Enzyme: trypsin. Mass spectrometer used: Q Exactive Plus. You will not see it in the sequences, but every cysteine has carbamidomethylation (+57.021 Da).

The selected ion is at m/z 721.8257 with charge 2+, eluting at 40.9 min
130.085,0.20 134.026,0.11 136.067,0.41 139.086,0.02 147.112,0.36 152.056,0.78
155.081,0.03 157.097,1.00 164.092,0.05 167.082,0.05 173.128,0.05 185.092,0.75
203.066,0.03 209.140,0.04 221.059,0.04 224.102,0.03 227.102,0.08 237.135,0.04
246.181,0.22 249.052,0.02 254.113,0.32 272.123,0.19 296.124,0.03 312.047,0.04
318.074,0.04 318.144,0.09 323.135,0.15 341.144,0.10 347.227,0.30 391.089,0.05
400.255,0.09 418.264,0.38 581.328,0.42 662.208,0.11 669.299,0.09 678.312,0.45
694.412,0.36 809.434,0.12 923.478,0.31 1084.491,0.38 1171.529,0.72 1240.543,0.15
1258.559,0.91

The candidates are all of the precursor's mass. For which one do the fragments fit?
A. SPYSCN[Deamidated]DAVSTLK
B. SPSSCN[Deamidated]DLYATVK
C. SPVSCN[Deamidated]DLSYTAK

Pick B, SPSSCN[Deamidated]DLYATVK. Totals of matched b and y ions: 4 for A, 13 for B and 4 for C.

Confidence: firm, 99%
Ion assignments:
147.11	y1 +K
246.18	y2 +V
347.23	y3 +T
418.26	y4 +A
581.33	y5 +Y
694.41	y6 +L
809.43	y7 +D
1084.49	y9 +CN[Deamidated]
1171.53	y10 +S
1258.56	y11 +S
678.31	y12(2+) +P
185.09	b2 +SP
272.12	b3 +S
130.09	y1-NH3
400.26	y4-H2O
1240.54	y11-H2O
669.30	y12-H2O(2+)
167.08	b2-H2O
254.11	b3-H2O
341.14	b4-H2O
157.10	a2
391.09	internal CN[Deamidated]D
662.21	internal PSSCN[Deamidated]D